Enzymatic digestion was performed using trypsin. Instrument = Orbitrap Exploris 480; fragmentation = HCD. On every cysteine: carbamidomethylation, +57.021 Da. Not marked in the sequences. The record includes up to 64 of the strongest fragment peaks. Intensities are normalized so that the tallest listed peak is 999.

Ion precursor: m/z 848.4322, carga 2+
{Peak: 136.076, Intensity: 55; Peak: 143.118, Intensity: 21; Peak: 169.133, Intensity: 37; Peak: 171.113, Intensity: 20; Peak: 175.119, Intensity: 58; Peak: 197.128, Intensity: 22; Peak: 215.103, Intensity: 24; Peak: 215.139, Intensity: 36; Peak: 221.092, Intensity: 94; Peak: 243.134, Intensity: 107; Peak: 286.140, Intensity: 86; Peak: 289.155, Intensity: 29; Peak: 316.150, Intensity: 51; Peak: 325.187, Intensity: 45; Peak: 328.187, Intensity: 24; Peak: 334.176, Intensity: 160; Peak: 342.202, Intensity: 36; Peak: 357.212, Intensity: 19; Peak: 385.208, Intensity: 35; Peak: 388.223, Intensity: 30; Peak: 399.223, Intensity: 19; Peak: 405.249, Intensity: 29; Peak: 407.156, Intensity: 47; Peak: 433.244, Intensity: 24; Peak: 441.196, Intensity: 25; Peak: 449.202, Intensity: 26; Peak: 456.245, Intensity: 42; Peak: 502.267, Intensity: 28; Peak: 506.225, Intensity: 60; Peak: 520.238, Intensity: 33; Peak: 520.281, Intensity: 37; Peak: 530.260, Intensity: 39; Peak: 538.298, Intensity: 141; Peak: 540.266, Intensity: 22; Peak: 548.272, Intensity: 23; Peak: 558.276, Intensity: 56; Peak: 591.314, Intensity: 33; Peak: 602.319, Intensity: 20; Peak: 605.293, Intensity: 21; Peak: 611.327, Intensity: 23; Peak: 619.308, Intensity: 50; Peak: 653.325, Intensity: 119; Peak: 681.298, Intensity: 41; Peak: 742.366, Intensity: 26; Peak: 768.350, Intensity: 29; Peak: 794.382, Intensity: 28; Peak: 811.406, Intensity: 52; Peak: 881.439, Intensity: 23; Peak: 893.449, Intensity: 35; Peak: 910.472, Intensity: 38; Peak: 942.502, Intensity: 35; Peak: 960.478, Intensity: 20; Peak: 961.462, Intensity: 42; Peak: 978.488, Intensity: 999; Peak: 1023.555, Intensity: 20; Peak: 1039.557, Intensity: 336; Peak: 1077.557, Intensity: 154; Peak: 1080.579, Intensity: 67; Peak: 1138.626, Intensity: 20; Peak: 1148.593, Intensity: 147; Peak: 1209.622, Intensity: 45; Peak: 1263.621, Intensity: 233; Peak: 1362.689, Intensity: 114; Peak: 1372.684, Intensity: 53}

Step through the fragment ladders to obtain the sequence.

Precursor at m/z 848.4322 and 2+, hence neutral mass 1694.850 Da.

Series: y; read from: C-terminus; start: water plus a proton (19.018):
y1 175.119: +156.101 = R
y(n) 538.298: +363.179 = residues left unassigned
y(n) 653.325: +115.027 = D
y(n) 768.350: +115.025 = D
y(n) 881.439: +113.089 = L/I
y(n) 978.488: +97.049 = P
y(n) 1077.557: +99.069 = V
y(n) 1148.593: +71.036 = A
y(n) 1263.621: +115.028 = D
y(n) 1362.689: +99.068 = V
From: last y ion; to: whole peptide (MH+); difference: 333.17 = residues left unassigned

Take a proton (1.007) as the start and read the b series from the N-terminus:
b2 221.092: +220.085 = maybe G + Y; order not shown
b3 334.176: +113.084 = L/I
b4 433.244: +99.068 = V
b5 548.272: +115.028 = D
b6 619.308: +71.036 = A

Sequence with mass gaps: (220.085 Da)LVDAVPLDD(363.179 Da)R. L is written for L/I.

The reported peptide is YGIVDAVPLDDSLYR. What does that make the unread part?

220.085 Da is YG, whose residues add up to 220.085.
363.179 Da is SLY, whose residues add up to 363.179.
The whole peptide comes to 1694.852 Da, against 1694.850 measured.

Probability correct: 0.99
Annotated peaks:
175.119 → y1
538.298 → y4
653.325 → y5
768.350 → y6
881.439 → y7
978.488 → y8
1077.557 → y9
1148.593 → y10
1263.621 → y11
1362.689 → y12
221.092 → b2
334.176 → b3
433.244 → b4
548.272 → b5
619.308 → b6
960.478 → y8-H2O
961.462 → y8-NH3
530.260 → b5-H2O
405.249 → a4
591.314 → a6
143.118 → internal-GI-CO
169.133 → internal-VP-CO
171.113 → internal-GI
197.128 → internal-VP
215.103 → internal-VD
286.140 → internal-VDA
316.150 → internal-DSL
328.187 → internal-IVD
385.208 → internal-GIVD
399.223 → internal-IVDA
441.196 → internal-PLDD
136.076 → immonium Y